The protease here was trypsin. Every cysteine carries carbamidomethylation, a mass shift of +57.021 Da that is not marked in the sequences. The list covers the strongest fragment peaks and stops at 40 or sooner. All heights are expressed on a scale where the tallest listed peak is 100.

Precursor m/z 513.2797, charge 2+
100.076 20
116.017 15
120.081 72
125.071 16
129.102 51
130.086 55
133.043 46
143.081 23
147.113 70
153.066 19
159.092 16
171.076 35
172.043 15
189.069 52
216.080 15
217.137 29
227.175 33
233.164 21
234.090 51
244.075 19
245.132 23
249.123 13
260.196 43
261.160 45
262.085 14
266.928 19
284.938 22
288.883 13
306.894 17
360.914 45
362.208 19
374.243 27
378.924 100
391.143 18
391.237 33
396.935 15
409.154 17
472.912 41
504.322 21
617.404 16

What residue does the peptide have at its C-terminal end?
Lysine, symbol K.

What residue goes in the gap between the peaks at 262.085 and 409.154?
The gap amounts to 147.069; the matching residue is phenylalanine (F) at residue mass 147.068.

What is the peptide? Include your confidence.
CTFLIMLK (prob. 0.99)

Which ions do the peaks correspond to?
immonium F at 120.081, y1 at 147.113, y1-NH3 at 130.086, a2 at 234.090, y1-H2O at 129.102, a1 at 133.043, y2 at 260.196, y3 at 391.237, internal FLI at 374.243, y4 at 504.322, b2-H2O at 244.075, internal TFL at 362.208, b3-H2O at 391.143, b3 at 409.154, y5 at 617.404, b2 at 262.085

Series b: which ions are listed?
b2 and b3.

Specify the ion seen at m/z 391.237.
The ion observed at m/z 391.237 is y3. It represents the last 3 residues (MLK), charge 1+.

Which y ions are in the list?
y1, y2, y3, y4 and y5.

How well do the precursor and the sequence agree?
The expected m/z is 513.2797, making the error -0.1 ppm.